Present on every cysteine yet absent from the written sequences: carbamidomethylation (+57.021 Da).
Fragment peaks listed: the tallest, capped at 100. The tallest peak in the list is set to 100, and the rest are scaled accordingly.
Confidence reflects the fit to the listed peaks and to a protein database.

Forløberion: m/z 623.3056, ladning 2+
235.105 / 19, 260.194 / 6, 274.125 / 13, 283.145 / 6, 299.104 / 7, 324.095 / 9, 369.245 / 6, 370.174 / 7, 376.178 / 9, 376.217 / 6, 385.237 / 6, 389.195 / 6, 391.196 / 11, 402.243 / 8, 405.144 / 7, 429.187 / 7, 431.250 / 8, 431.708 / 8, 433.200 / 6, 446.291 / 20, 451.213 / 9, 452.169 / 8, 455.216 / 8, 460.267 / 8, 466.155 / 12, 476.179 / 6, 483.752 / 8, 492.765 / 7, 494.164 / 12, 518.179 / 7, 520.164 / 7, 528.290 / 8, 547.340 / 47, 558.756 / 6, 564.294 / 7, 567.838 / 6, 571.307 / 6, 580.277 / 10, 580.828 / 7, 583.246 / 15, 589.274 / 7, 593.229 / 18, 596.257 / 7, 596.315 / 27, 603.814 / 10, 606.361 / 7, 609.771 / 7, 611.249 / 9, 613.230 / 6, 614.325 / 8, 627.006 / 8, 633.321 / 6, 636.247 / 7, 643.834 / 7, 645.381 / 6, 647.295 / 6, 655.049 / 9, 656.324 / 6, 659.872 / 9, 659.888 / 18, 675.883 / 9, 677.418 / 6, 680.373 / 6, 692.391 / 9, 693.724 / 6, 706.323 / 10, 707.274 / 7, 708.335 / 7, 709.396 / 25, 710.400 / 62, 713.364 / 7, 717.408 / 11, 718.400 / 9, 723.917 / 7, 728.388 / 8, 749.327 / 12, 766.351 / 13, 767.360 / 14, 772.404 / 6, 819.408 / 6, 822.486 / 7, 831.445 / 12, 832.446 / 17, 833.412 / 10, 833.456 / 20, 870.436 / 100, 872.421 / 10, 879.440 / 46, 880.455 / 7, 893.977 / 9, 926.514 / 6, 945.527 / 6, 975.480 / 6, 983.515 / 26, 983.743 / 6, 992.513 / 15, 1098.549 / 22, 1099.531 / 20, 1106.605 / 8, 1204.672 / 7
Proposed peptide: FDICYTSVLK, 99%
PTMs: only the fixed ones; Monoisotopic mass: 1244.6111 Da; Precursor error: -11.6 ppm; Intensity explained: 29%; Precursor neutral mass: 1244.597 Da; Order taken from the database: S7-V8, L9-K10
Explained peaks:
a2	235.105
y2	260.194
b3	376.178
y4	446.291
internal YTSV	451.213
y8-17(2+)	483.752
y5	547.340
y6-18	692.391
y6	710.400
y7	870.436
y8	983.515
y9	1098.549

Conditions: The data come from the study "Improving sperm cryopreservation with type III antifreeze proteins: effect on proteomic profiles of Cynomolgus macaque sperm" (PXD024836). Sample details: organism: Macaca fascicularis; material: sperm. The proteins were cleaved with trypsin. MS used: timsTOF Pro.